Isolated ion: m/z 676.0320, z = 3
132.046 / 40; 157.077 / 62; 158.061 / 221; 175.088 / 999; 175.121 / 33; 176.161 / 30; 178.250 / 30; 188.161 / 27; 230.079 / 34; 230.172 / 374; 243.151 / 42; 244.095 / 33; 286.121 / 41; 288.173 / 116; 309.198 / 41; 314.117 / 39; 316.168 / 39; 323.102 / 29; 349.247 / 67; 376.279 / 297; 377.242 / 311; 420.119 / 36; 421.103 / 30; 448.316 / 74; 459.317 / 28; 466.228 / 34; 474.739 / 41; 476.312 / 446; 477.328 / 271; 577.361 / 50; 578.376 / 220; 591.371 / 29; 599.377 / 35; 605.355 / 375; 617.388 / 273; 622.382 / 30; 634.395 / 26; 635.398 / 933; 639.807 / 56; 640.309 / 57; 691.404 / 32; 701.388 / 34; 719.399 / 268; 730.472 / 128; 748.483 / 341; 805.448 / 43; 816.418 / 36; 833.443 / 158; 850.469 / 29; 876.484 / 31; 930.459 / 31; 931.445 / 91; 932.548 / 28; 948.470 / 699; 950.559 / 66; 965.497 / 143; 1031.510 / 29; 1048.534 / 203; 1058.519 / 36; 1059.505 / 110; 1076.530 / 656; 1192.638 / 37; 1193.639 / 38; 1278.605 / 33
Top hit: (+229.16)-FVENNDQW(+15.99)LGTTK(+229.16)
Probability correct: 0.90
Modifications: a TMT 6/10/11-plex tag on the N-terminus, oxidation on W8 and a TMT 6/10/11-plex tag on K13
Chemical formula: C85[13C]8H142N20[15N]2O28
Bonds covered: 12 of 12
From protein: 3-chloro-4-hydroxyphenylacetate reductive dehalogenase (cprA, P81594)
Annotated peaks: 376.279 (y1); 477.328 (y2); 578.376 (y3); 635.398 (y4); 748.483 (y5); 950.559 (y6); 1193.639 (y8); 377.242 (b1); 476.312 (b2); 605.355 (b3); 719.399 (b4); 833.443 (b5); 948.470 (b6); 1076.530 (b7); 1278.605 (b8); 459.317 (y2-H2O); 617.388 (y4-H2O); 309.198 (y4-H2O^2); 730.472 (y5-H2O); 932.548 (y6-H2O); 701.388 (b4-H2O); 816.418 (b5-NH3); 930.459 (b6-H2O); 931.445 (b6-NH3); 1058.519 (b7-H2O); 1059.505 (b7-NH3); 349.247 (a1); 448.316 (a2); 577.361 (a3); 691.404 (a4); 805.448 (a5); 1048.534 (a7); 230.079 (internal ND); 244.095 (internal EN); 288.173 (internal W(+15.99)L-CO); 316.168 (internal W(+15.99)L); 230.172 (tag ion)

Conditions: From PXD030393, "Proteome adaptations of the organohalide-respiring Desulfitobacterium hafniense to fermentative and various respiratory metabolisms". The sample under study is from Desulfitobacterium hafniense DCB-2. Protease for the digest: trypsin. Precursors were fragmented using HCD; instrument: Orbitrap Fusion Lumos.